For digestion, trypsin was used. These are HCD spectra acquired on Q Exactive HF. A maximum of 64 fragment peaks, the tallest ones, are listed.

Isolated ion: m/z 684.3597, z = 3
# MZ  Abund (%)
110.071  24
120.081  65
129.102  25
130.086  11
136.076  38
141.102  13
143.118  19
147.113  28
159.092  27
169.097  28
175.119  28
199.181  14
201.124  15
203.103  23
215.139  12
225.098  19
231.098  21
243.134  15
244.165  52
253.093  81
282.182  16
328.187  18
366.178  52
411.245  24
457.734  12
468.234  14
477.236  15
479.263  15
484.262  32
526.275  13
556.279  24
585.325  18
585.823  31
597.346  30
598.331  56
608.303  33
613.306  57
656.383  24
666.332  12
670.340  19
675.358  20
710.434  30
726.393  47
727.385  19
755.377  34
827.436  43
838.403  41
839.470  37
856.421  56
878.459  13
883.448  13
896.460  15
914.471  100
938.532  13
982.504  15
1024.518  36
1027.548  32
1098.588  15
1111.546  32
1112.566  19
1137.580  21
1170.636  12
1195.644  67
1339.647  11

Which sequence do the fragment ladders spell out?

Charge 3+ and m/z 684.3597 put the neutral mass of the precursor at 2050.057 Da.

y ions read from the C-terminal end; the starting point is water plus a proton (19.018):
y1 175.119: +156.101 = R
y3 411.245: +236.126 = a gap consistent with H + V
y4 526.275: +115.030 = D
y5 613.306: +87.031 = S
y6 726.393: +113.087 = L/I
y7 827.436: +101.043 = T
y8 914.471: +87.035 = S
y9 1027.548: +113.077 = L/I
y10 1098.588: +71.040 = A
y11 1195.644: +97.056 = P
Going from the last y ion to the whole peptide (MH+): 855.42 = a stretch of undetermined residues

b series from the N-terminal end, starting value H+ (1.007):
b2 253.093: +252.086 = a gap consistent with D + H
b3 366.178: +113.085 = L/I
b4 479.263: +113.085 = L/I
b5 608.303: +129.040 = E
b6 755.377: +147.074 = F
b7 856.421: +101.044 = T
b9 1024.518: +168.097 = a gap consistent with A + P

Combined: [gap 252.086]LLEFTPALSTLSD[gap 236.126]R. These steps give only the mass of each gap. Each L may be isoleucine.

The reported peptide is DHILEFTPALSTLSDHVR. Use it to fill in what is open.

DH accounts for the 252.086 gap (calc. 252.086).
HV accounts for the 236.126 gap (calc. 236.127).
Its calculated mass is 2050.048 Da, and the precursor gives 2050.057.

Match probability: 0.99
Ions assigned: 914.47 = y8; 253.09 = b2; 1195.64 = y11; 120.08 = Imm-F; 613.31 = y5; 598.33 = y11++; 856.42 = b7; 366.18 = b3; 726.39 = y6; 827.44 = y7; 838.40 = b7-H2O; 1024.52 = b9; 755.38 = b6; 608.30 = b5; 1027.55 = y9; 169.10 = int(PA); 175.12 = y1; 411.25 = y3; 110.07 = Imm-H; 1137.58 = b10; 225.10 = a2; 282.18 = int(PAL); 201.12 = int(LS); 243.13 = int(LE); 896.46 = y8-H2O; 477.24 = b8++; 479.26 = b4; 1098.59 = y10; 468.23 = b8-H2O++; 141.10 = int(PA-CO); 526.28 = y4; 457.73 = y8++; 215.14 = int(TL)